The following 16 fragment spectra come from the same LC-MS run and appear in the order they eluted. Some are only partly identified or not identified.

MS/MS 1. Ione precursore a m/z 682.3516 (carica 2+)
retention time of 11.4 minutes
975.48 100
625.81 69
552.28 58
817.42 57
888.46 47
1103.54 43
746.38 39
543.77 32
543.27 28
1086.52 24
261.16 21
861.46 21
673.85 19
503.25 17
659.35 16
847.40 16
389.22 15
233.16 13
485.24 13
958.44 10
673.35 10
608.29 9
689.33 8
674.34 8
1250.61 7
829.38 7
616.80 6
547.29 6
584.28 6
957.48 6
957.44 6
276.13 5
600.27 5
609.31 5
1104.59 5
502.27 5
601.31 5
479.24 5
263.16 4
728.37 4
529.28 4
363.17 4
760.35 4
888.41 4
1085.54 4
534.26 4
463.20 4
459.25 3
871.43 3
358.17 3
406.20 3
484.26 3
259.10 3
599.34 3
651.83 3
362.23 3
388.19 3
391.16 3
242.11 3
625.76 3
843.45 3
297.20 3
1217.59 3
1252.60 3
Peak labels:
| m/z | ion |
|---|---|
| 975.48 | y10 |
| 625.81 | y12(2+) |
| 552.28 | y11(2+) |
| 817.42 | y8 |
| 888.46 | y9 |
| 1103.54 | y11 |
| 746.38 | y7 |
| 543.77 | y11-NH3(2+) |
| 543.27 | b11-NH3(2+) |
| 1086.52 | y11-NH3 |
| 261.16 | b2 |
| 861.46 | b8 |
| 673.85 | prec-NH3(2+) |
| 503.25 | y5 |
| 659.35 | y6 |
| 389.22 | b3 |
| 233.16 | a2 |
| 485.24 | y5-H2O |
| 958.44 | y10-NH3 |
| 673.35 | prec-H2O(2+) |
| 1250.61 | y12 |
| 616.80 | y12-H2O(2+) |
| 547.29 | b5 |
| 957.48 | y10-H2O |
| 609.31 | b12(2+) |
| 601.31 | b6-NH3 |
| 479.24 | y10-H2O(2+) |
| 728.37 | y7-H2O |
| 529.28 | b5-H2O |
| 363.17 | int(FQS) |
| 1085.54 | b11-NH3 |
| 871.43 | y9-NH3 |
| 406.20 | y4 |
| 388.19 | y4-H2O |
| 843.45 | b8-H2O |
| 1217.59 | b12 |
What it could be:
1. IFQSAASK[+27.9949]PGSDK (confidence 0.60)
2. IFQSAAS[+27.9949]KPGSDK (confidence 0.30)
Same sequence; the site is what is uncertain.
Observed mass: 1362.689 Da

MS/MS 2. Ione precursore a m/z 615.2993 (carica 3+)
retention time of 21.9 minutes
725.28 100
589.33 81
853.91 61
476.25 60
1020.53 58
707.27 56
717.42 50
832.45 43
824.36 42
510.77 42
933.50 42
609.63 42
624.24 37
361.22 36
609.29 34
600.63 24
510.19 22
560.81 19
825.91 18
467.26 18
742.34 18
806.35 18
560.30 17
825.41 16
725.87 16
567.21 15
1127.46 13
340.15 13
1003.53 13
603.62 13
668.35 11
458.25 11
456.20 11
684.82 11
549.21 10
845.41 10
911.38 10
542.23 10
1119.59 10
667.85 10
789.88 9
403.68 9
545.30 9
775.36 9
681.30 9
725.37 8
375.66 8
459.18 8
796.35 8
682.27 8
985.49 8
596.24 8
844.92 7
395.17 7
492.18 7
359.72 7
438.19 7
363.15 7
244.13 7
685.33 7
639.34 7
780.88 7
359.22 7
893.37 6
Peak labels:
| m/z | ion |
|---|---|
| 725.28 | b8 |
| 589.33 | y5 |
| 853.91 | y17(2+) |
| 476.25 | y4 |
| 1020.53 | y9 |
| 707.27 | b8-H2O |
| 717.42 | y6 |
| 832.45 | y7 |
| 824.36 | b9 |
| 510.77 | y9(2+) |
| 933.50 | y8 |
| 609.63 | prec-NH3(3+) |
| 624.24 | b7 |
| 361.22 | y3 |
| 609.29 | prec-H2O(3+) |
| 510.19 | b5 |
| 825.91 | y16(2+) isotope |
| 467.26 | y8(2+) |
| 742.34 | b15(2+) |
| 806.35 | b9-H2O |
| 560.30 | y10(2+) |
| 825.41 | y16(2+) |
| 567.21 | b6 |
| 1127.46 | b12 |
| 668.35 | y13(2+) isotope |
| 458.25 | y8-H2O(2+) |
| 456.20 | b10(2+) |
| 684.82 | b14(2+) |
| 549.21 | b6-H2O |
| 845.41 | y17-NH3(2+) |
| 911.38 | b10 |
| 1119.59 | y10 |
| 667.85 | y13(2+) |
| 789.88 | y15(2+) |
| 403.68 | b9-H2O(2+) |
| 725.37 | y14(2+) |
| 796.35 | a9 |
| 844.92 | y17-H2O(2+) |
| 395.17 | b4 |
| 492.18 | b5-H2O |
| 363.15 | b8(2+) |
| 244.13 | int(DK) |
| 639.34 | y12(2+) |
| 780.88 | y15-H2O(2+) |
| 359.22 | y6(2+) |
| 893.37 | b10-H2O |
What it could be:
1. HGAEDGGTVSTDKIDVSR (confidence 0.75)
Observed mass: 1842.876 Da

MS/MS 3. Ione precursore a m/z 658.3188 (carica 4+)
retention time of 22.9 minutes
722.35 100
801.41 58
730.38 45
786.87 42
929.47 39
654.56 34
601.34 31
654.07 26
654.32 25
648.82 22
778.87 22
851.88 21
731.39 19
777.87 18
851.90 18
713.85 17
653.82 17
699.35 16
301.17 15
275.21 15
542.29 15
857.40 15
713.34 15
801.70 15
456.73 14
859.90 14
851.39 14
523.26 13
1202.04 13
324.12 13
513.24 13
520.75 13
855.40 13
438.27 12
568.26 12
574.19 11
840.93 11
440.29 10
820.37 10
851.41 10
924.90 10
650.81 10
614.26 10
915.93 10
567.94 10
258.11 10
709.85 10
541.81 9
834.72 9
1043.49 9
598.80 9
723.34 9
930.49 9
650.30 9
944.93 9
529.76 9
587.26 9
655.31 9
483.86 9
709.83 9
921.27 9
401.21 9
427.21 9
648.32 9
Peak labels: nothing assigned
What it could be: unassigned
Observed mass: 2629.246 Da

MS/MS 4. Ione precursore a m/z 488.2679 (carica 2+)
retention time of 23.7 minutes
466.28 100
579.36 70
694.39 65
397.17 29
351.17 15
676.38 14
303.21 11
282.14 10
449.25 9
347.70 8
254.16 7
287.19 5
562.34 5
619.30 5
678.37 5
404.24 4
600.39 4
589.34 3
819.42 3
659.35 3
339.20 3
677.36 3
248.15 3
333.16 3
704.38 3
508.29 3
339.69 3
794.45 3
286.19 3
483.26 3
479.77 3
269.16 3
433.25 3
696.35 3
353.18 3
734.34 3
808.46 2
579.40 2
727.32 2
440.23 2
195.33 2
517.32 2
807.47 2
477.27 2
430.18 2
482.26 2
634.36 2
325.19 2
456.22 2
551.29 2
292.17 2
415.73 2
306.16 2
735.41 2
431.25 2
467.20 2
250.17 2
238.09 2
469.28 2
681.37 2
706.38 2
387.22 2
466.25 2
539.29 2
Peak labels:
| m/z | ion |
|---|---|
| 466.28 | y3 |
| 579.36 | y4 |
| 694.39 | y5 |
| 397.17 | b4 |
| 676.38 | y5-H2O |
| 303.21 | y2 |
| 282.14 | b3 |
| 449.25 | y3-NH3 |
| 347.70 | y5(2+) |
| 562.34 | y4-NH3 |
| 404.24 | y6(2+) |
| 677.36 | y5-NH3 |
| 286.19 | y2-NH3 |
| 807.47 | y6 |
| 292.17 | int(YK) |
What it could be:
1. [-18.0106]-EGLDIYKR (confidence 0.75)
Observed mass: 974.521 Da

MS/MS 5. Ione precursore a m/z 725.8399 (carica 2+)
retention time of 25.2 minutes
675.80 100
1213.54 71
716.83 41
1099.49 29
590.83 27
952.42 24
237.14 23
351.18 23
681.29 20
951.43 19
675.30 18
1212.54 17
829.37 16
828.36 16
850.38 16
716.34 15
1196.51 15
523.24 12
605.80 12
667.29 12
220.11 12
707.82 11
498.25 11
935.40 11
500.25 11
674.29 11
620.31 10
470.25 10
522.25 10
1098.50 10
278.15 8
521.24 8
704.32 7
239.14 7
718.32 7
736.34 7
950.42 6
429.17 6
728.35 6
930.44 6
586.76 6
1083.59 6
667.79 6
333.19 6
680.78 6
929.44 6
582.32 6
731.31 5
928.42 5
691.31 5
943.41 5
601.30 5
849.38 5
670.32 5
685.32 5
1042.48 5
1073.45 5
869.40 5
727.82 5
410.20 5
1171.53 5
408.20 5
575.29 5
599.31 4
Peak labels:
| m/z | ion |
|---|---|
| 675.80 | y11(2+) isotope |
| 1213.54 | y10 isotope |
| 1099.49 | y9 isotope |
| 237.14 | b2 |
| 351.18 | b3 |
| 951.43 | y8 |
| 675.30 | y11(2+) |
| 1212.54 | y10 |
| 829.37 | b7 isotope |
| 828.36 | b7 |
| 850.38 | y7 |
| 716.34 | prec-NH3(2+) |
| 498.25 | b4 |
| 470.25 | a4 |
| 522.25 | y4 |
| 1098.50 | y9 |
| 718.32 | y6-H2O |
| 736.34 | y6 |
| 599.31 | b5 |
What it could be:
1. VHNFTNDVSEMR as its M+2 isotope (confidence 0.99)
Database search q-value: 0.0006
Observed mass: 1449.665 Da (M+2 peak)

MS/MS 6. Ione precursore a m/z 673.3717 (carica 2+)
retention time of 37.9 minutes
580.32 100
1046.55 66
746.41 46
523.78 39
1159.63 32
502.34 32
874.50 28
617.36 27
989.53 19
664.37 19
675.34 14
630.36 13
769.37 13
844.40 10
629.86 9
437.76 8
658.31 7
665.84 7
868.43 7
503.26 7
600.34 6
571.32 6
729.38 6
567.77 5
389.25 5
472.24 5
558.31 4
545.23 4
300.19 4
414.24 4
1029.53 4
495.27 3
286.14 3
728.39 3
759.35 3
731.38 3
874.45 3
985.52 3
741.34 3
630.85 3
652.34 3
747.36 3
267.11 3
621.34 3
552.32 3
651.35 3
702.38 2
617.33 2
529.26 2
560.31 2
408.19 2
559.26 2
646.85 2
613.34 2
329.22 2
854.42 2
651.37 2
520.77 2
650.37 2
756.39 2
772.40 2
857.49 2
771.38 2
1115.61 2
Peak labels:
| m/z | ion |
|---|---|
| 580.32 | y10(2+) |
| 1046.55 | y9 |
| 746.41 | y6 |
| 523.78 | y9(2+) |
| 1159.63 | y10 |
| 502.34 | y4 |
| 874.50 | y7 |
| 617.36 | y5 |
| 989.53 | y8 |
| 664.37 | prec-H2O(2+) |
| 630.36 | y11(2+) isotope |
| 844.40 | b8 |
| 629.86 | y11(2+) |
| 437.76 | y7(2+) |
| 600.34 | b6 |
| 571.32 | y10-H2O(2+) |
| 729.38 | b7 |
| 389.25 | y3 |
| 472.24 | b5 |
| 300.19 | b3 |
| 414.24 | int(LGDK) |
| 1029.53 | y9-NH3 |
| 495.27 | y8(2+) |
| 286.14 | int(LGD) |
| 728.39 | y6-H2O |
| 621.34 | y11-NH3(2+) |
| 520.77 | b10-H2O(2+) |
| 857.49 | y7-NH3 |
What it could be:
1. SVLGDKEDLTIR (confidence 0.75)
Observed mass: 1344.729 Da

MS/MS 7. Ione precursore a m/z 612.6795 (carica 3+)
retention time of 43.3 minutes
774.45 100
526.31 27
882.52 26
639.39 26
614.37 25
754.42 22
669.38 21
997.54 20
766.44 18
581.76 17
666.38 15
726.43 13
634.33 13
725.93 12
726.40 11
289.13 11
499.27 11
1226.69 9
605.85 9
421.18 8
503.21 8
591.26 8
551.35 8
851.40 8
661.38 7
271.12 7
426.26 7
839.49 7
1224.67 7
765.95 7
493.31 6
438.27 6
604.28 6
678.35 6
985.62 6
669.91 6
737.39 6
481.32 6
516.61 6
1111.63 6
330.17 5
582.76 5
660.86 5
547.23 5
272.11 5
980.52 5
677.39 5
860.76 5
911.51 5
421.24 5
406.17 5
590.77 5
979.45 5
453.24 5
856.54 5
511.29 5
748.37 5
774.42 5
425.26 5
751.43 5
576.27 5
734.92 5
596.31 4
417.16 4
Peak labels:
| m/z | ion |
|---|---|
| 774.45 | y13(2+) |
| 669.38 | y11(2+) |
| 997.54 | y8 |
| 725.93 | y12(2+) |
| 726.40 | b6 |
| 289.13 | b2 |
| 499.27 | b4 |
| 271.12 | b2-H2O |
| 839.49 | b7 |
| 1224.67 | y10 |
| 765.95 | y13-NH3(2+) |
| 438.27 | int(PLIN) |
| 330.17 | int(D[+14.0157]LS) |
| 660.86 | b11-H2O(2+) |
| 272.11 | b2-NH3 |
| 980.52 | y8-NH3 |
What it could be:
1. C[+57.0215]KPLINIEKD[+14.0157]LSHVR (confidence 0.20)
2. C[+57.0215]KPLINIE[+14.0157]KDLSHVR (confidence 0.10)
Same sequence; the site is what is uncertain.
Observed mass: 1835.017 Da

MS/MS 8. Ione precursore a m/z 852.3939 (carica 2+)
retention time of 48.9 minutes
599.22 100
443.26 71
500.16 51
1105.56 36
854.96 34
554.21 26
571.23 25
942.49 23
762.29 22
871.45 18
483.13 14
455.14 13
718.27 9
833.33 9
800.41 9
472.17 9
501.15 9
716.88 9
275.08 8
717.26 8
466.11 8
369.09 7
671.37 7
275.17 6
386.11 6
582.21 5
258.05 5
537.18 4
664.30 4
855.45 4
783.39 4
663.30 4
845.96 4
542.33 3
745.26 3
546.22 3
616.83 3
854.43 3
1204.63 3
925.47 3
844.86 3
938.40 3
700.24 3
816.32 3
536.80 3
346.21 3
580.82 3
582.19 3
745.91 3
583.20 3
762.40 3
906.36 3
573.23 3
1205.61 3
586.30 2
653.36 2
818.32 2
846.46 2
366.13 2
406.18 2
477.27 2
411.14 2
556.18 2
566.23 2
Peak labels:
| m/z | ion |
|---|---|
| 599.22 | b5 |
| 443.26 | y5 |
| 500.16 | b4 |
| 1105.56 | y11 |
| 571.23 | a5 |
| 942.49 | y10 |
| 762.29 | b6 |
| 871.45 | y9 |
| 483.13 | b4-NH3 |
| 833.33 | b7 |
| 800.41 | y8 |
| 275.08 | b2 |
| 369.09 | b3-NH3 |
| 671.37 | y7 |
| 275.17 | y3 |
| 386.11 | b3 |
| 582.21 | b5-NH3 |
| 258.05 | b2-NH3 |
| 783.39 | y8-NH3 |
| 542.33 | y6 |
| 745.26 | b6-NH3 |
| 854.43 | y9-NH3 |
| 1204.63 | y12 |
| 925.47 | y10-NH3 |
| 346.21 | y4 |
| 653.36 | y7-H2O |
What it could be:
1. C[+57.0215]NQ[-17.0265]NVYAAEEVPAAGK (confidence 0.55)
2. C[+57.0215]N[-17.0265]QNVYAAEEVPAAGK (confidence 0.15)
Same sequence; the site is what is uncertain.
Observed mass: 1702.773 Da

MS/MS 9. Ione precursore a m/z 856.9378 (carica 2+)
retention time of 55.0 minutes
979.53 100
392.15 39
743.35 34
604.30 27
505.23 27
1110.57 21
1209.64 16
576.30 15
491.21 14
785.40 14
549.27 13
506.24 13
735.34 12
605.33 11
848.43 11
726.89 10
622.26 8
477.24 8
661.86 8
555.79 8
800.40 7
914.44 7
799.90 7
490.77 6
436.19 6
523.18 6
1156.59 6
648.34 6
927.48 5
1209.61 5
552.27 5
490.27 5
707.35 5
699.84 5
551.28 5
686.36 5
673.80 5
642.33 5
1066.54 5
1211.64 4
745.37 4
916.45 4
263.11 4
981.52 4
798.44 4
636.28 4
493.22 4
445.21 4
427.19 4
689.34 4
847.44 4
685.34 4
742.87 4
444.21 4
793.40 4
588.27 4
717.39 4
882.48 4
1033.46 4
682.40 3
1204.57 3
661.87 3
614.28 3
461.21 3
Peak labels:
| m/z | ion |
|---|---|
| 743.35 | y12(2+) |
| 785.40 | y6 |
| 549.27 | y4 |
| 800.40 | y13(2+) isotope |
| 914.44 | y7 |
| 799.90 | y13(2+) |
| 436.19 | y3 |
| 648.34 | y5 |
| 927.48 | b8 |
| 699.84 | y11(2+) |
| 642.33 | y10(2+) |
| 798.44 | b7 |
| 847.44 | prec-H2O(2+) |
| 685.34 | b6 |
What it could be:
1. LLSDQQLEHVLC[+57.0215]EK as its M+1 isotope (confidence 0.99)
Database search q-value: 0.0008
Observed mass: 1711.861 Da (M+1 peak)

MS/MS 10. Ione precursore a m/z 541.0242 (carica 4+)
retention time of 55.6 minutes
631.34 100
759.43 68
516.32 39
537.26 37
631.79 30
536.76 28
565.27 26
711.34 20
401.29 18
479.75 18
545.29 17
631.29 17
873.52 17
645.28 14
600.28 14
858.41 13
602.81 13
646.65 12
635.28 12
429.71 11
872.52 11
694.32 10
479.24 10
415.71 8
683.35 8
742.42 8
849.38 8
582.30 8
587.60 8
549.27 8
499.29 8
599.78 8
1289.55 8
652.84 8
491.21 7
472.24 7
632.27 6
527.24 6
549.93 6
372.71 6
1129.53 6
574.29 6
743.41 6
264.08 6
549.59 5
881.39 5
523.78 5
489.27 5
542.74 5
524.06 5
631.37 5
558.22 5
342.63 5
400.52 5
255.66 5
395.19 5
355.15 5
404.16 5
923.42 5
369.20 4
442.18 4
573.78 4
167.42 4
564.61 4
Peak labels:
| m/z | ion |
|---|---|
| 631.34 | y5 |
| 759.43 | y6 |
| 516.32 | y4 |
| 537.26 | b9(2+) isotope |
| 536.76 | b9(2+) |
| 565.27 | b10(2+) |
| 401.29 | y3 |
| 545.29 | y9(2+) |
| 645.28 | b11(2+) |
| 872.52 | y7 |
| 587.60 | b15(3+) |
| 499.29 | y4-NH3 |
| 1289.55 | b11 |
| 491.21 | int(DEFV) |
| 472.24 | int(LKDD) |
| 1129.53 | b10 |
What it could be:
1. NIS[-18.0106]RDEFVEGC[+57.0215]LKDDILR (confidence 0.15)
2. NISRD[-18.0106]EFVEGC[+57.0215]LKDDILR (confidence 0.10)
3. NISRDE[-18.0106]FVEGC[+57.0215]LKDDILR (confidence 0.10)
4. NISRDEFVE[-18.0106]GC[+57.0215]LKDDILR (confidence 0.05)
Same sequence; the site is what is uncertain.
Observed mass: 2160.068 Da

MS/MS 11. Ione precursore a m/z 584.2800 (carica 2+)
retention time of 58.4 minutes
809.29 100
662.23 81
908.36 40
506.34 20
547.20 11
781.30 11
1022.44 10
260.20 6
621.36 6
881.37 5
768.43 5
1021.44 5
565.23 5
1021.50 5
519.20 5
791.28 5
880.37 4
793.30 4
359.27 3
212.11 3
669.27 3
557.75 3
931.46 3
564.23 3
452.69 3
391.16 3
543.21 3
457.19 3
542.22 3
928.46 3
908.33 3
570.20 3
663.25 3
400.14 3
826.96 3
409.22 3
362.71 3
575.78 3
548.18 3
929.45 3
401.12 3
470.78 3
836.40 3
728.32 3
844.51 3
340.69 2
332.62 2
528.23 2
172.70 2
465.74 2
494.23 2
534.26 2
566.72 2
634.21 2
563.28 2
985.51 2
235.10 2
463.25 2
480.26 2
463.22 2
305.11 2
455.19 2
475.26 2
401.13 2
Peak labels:
| m/z | ion |
|---|---|
| 809.29 | b6 |
| 662.23 | b5 |
| 908.36 | b7 |
| 506.34 | y4 |
| 547.20 | b4 |
| 781.30 | a6 |
| 260.20 | y2 |
| 621.36 | y5 |
| 768.43 | y6 |
| 1021.44 | b8 |
| 519.20 | a4 |
| 791.28 | b6-H2O |
| 880.37 | a7 |
| 359.27 | y3 |
| 212.11 | a2 |
| 928.46 | y7 |
| 570.20 | int(C[+57.0215]FDF) |
| 475.26 | int(DFVL) |
What it could be:
1. QE[-18.0106]C[+57.0215]FDFVLK (confidence 0.90)
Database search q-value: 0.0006
Observed mass: 1166.545 Da

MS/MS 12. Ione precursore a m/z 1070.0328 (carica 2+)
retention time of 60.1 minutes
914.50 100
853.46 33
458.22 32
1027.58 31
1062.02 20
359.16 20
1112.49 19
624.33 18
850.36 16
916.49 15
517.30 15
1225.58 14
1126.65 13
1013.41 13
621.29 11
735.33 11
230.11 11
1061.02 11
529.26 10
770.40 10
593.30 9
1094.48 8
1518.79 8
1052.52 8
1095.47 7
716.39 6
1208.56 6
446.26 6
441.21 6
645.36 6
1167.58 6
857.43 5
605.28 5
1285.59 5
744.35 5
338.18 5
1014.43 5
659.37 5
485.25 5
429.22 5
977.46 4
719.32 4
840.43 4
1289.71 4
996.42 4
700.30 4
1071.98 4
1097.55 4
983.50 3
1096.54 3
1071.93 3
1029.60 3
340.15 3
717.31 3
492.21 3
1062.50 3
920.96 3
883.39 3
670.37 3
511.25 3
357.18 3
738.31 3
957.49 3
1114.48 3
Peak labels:
| m/z | ion |
|---|---|
| 853.46 | y7 |
| 624.33 | b6-H2O |
| 1061.02 | prec-NH3(2+) |
| 529.26 | b5 |
| 770.40 | b7 |
| 1167.58 | y10 |
| 857.43 | b8 |
| 1285.59 | b12 |
| 338.18 | y2 |
| 485.25 | y3 |
| 977.46 | y17(2+) |
| 840.43 | b8-NH3 |
| 1097.55 | y9 isotope |
| 1096.54 | y9 |
| 511.25 | b5-H2O |
What it could be:
1. AINETIQSNANEPSLAFYR as its M+1 isotope (confidence 0.99)
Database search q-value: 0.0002
Observed mass: 2138.051 Da (M+1 peak)

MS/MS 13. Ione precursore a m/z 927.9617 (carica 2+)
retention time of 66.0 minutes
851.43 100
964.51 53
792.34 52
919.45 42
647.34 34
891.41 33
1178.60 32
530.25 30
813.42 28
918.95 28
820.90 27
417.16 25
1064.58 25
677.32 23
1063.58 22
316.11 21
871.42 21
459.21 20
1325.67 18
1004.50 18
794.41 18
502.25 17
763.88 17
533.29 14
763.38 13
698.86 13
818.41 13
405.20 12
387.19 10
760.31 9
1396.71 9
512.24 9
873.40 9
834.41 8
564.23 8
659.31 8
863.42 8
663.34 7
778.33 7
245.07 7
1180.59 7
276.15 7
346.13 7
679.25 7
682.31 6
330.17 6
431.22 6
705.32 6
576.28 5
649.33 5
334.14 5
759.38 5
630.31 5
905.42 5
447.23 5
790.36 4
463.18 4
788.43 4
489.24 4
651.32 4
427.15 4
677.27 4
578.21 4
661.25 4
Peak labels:
| m/z | ion |
|---|---|
| 792.34 | b7 |
| 919.45 | prec-NH3(2+) |
| 1178.60 | y10 |
| 530.25 | b5 |
| 918.95 | prec-H2O(2+) |
| 820.90 | y14(2+) |
| 417.16 | int(TDEA) |
| 1064.58 | y9 isotope |
| 677.32 | b6 |
| 1063.58 | y9 |
| 316.11 | int(DEA) |
| 871.42 | y15(2+) |
| 459.21 | b4 |
| 1325.67 | y11 |
| 502.25 | y4-NH3 |
| 763.88 | y13(2+) isotope |
| 763.38 | y13(2+) |
| 698.86 | y12(2+) |
| 1396.71 | y12 |
| 512.24 | b5-H2O |
| 659.31 | b6-H2O |
| 663.34 | y11(2+) |
| 245.07 | int(DE) |
| 330.17 | b3 |
| 431.22 | a4 |
| 334.14 | int(AFD) |
| 905.42 | b8 |
| 463.18 | int(DEAF) |
What it could be:
1. LTDEAFDILGFNQTE[+14.0157]K (confidence 0.65)
Observed mass: 1853.909 Da

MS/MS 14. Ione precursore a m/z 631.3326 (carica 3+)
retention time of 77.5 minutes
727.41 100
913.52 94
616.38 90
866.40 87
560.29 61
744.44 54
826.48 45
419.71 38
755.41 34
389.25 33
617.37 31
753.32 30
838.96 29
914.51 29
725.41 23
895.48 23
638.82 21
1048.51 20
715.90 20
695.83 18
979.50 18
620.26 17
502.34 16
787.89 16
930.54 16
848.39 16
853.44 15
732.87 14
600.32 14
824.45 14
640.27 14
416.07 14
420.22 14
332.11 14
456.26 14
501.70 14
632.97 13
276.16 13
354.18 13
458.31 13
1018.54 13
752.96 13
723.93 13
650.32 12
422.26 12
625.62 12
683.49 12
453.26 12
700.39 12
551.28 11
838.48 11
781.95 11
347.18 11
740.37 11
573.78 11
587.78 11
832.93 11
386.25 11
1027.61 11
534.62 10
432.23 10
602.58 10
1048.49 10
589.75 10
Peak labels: nothing assigned
What it could be: none found
Observed mass: 1890.976 Da

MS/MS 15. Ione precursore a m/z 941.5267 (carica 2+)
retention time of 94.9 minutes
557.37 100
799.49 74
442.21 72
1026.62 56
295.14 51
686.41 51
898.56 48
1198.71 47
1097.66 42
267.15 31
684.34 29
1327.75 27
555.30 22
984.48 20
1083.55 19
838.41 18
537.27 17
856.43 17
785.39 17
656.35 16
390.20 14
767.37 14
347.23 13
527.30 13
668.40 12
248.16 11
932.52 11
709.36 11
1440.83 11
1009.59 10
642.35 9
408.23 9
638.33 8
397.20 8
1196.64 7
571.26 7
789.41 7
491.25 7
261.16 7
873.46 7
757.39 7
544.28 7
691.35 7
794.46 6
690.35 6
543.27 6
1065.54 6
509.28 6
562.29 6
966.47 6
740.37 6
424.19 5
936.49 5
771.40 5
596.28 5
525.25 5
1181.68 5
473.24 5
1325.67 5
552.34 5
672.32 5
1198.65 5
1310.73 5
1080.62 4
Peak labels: nothing assigned
What it could be: no peptide assigned
Observed mass: 1881.039 Da

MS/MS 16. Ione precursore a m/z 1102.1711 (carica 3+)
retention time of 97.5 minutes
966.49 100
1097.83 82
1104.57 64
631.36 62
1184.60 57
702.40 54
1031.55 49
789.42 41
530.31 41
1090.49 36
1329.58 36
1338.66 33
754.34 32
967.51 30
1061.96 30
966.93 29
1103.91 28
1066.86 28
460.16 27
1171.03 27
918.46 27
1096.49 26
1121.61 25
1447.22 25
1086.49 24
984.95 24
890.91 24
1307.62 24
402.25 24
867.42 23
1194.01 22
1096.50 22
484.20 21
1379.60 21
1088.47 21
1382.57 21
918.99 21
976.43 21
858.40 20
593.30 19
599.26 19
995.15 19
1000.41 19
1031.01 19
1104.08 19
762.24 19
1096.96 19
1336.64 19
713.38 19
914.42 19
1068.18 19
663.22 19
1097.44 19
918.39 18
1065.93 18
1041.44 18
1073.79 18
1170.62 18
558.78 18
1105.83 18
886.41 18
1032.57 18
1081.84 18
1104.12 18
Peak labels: nothing assigned
What it could be: unknown
Observed mass: 3303.491 Da

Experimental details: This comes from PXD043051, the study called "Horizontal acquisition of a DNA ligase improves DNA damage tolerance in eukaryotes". The sample comes from Adineta vaga. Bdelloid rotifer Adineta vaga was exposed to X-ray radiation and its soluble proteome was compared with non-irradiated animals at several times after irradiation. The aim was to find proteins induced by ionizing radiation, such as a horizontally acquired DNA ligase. Sample conditions: material: whole animal soluble protein extract. Proteins were cut into peptides with trypsin. Measurements were performed with timsTOF Pro as the instrument.